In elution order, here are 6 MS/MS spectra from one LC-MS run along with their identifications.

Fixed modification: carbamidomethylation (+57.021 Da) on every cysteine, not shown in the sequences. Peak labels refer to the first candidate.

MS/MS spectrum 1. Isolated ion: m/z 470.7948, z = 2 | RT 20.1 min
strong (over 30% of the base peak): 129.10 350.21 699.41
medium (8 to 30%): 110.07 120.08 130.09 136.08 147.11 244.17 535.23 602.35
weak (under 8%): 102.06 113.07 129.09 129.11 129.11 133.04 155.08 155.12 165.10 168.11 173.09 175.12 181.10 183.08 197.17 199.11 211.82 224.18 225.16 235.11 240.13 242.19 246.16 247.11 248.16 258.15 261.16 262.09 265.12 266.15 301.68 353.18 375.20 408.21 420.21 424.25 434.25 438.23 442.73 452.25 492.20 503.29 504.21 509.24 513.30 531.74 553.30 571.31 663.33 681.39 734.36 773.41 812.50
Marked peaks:
y1-H2O: 129.10
y1-NH3: 130.09
y1: 147.11
b2-H2O: 224.18
b2-NH3: 225.16
int(ASV-H2O): 240.13
b2: 242.19
y2: 248.16
int(ASV): 258.15
int(PPA): 266.15
y6++: 301.68
y7++: 350.21
int(PPAS): 353.18
int(PPASV): 452.25
int(PPASVT): 553.30
y6: 602.35
y7-H2O: 681.39
y7: 699.41
y8: 812.50
Sequences that fit:
1) KLPPASVTK, 0.99
Modified residues: none | Share of listed intensity explained: 58% | Observed mass: 939.575 Da

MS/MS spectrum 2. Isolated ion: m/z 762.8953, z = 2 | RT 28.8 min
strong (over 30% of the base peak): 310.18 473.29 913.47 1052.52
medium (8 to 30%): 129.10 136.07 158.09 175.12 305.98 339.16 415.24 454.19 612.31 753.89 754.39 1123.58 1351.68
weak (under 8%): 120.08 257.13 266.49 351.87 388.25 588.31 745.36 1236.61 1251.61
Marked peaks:
a2: 158.09
y1: 175.12
b3: 257.13
y4: 473.29
y5: 588.31
b6: 612.31
precursor-H2O++: 753.89
precursor-NH3++: 754.39
y8: 913.47
b10: 1052.52
y10-NH3: 1123.58
b12: 1236.61
Sequences that fit:
1) ANAQARPVEDALNR, 0.90
Modified residues: none | Share of listed intensity explained: 65% | Observed mass: 1523.776 Da

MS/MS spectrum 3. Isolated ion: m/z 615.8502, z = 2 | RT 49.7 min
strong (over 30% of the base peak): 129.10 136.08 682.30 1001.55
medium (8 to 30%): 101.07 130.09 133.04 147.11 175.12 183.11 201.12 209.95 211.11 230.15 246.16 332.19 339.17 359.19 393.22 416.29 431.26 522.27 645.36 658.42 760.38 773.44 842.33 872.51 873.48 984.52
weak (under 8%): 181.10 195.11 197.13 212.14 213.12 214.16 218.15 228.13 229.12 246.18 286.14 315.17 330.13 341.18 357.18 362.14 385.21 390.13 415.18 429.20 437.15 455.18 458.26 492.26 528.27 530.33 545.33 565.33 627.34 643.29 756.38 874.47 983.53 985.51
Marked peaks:
y1-H2O: 129.10
y1-NH3: 130.09
y1: 147.11
b2-H2O: 212.14
b2-NH3: 213.12
b2: 230.15
y2: 246.18
b3-H2O: 341.18
b3: 359.19
int(DIEG): 415.18
y4: 416.29
b4: 458.26
y5: 545.33
y10++: 565.33
y6: 658.42
y7: 773.44
y8: 872.51
y9-H2O: 983.53
y9-NH3: 984.52
y9: 1001.55
Sequences that fit:
1) TKEVDIEGLVK, 0.99
Modified residues: none | Share of listed intensity explained: 40% | Observed mass: 1229.686 Da

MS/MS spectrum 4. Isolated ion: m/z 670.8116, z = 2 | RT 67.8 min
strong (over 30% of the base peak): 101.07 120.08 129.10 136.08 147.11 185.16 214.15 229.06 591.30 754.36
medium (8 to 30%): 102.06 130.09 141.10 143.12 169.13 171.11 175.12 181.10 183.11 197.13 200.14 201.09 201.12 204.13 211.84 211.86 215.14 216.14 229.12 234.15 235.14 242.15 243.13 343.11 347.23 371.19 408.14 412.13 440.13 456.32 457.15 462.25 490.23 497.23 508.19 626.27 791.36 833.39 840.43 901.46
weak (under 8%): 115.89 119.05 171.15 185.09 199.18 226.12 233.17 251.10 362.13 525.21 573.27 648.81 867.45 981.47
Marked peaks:
imm E: 102.06
y1-H2O: 129.10
y1-NH3: 130.09
imm Y: 136.08
y1: 147.11
y2-H2O: 216.14
b2-NH3: 229.06
y2: 234.15
b3-NH3: 343.11
y3: 347.23
int(YED): 408.14
b4-NH3: 457.15
y4: 462.25
y5: 591.30
y6: 754.36
y7: 867.45
Sequences that fit:
1) MNNNIYEDISK, 0.99
Modified residues: none | Share of listed intensity explained: 47% | Observed mass: 1339.609 Da

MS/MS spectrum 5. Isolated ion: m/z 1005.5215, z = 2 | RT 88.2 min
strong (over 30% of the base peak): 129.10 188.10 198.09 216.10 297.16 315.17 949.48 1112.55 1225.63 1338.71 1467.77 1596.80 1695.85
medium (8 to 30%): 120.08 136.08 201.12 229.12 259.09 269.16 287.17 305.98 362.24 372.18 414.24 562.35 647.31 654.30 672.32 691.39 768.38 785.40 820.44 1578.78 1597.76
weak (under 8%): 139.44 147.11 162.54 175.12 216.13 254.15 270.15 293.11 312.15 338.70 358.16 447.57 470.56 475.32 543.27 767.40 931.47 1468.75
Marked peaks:
y1-H2O: 129.10
imm Y: 136.08
y1: 147.11
a2: 188.10
b2-H2O: 198.09
int(TV): 201.12
b2: 216.10
int(SK): 216.13
int(VE): 229.12
int(EE): 259.09
a3: 287.17
int(YE): 293.11
b3-H2O: 297.16
b3: 315.17
y3: 362.24
int(EEL): 372.18
b4: 414.24
y4: 475.32
b5: 543.27
y5: 562.35
b6-H2O: 654.30
b6: 672.32
y6: 691.39
b7-H2O: 767.40
b7-NH3: 768.38
b7: 785.40
y7: 820.44
y8-H2O: 931.47
y8: 949.48
y9: 1112.55
y10: 1225.63
y11: 1338.71
y12: 1467.77
y13-H2O: 1578.78
y13: 1596.80
y14: 1695.85
Sequences that fit:
1) NTVVEELLYEEESLSKK, 0.99
Modified residues: none | Share of listed intensity explained: 87% | Observed mass: 2009.028 Da

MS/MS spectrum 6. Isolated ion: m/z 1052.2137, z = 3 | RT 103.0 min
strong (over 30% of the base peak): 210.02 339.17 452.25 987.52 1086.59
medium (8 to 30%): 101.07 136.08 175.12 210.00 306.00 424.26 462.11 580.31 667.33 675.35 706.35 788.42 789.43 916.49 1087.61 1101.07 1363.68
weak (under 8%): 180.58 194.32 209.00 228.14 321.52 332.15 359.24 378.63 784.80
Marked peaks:
imm Q: 101.07
imm Y: 136.08
y1: 175.12
int(LN): 228.14
b3-H2O: 339.17
y3: 359.24
b4-H2O: 452.25
b5-H2O: 580.31
b6-H2O: 667.33
y6: 675.35
y7: 788.42
y8: 916.49
y9: 987.52
y10: 1086.59
y12: 1363.68
Sequences that fit:
1) ELNLQSGVNPQVGQDLVNYVAQLNSDAIR, 0.90
Modified residues: none | Share of listed intensity explained: 68% | Observed mass: 3153.619 Da

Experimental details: Species: Clostridioides difficile 630. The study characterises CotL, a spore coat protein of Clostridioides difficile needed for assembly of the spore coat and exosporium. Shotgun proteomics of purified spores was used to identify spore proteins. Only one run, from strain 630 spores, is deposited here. The proteins had been digested by trypsin. Fragment spectra were generated by HCD and measured on Q Exactive HF.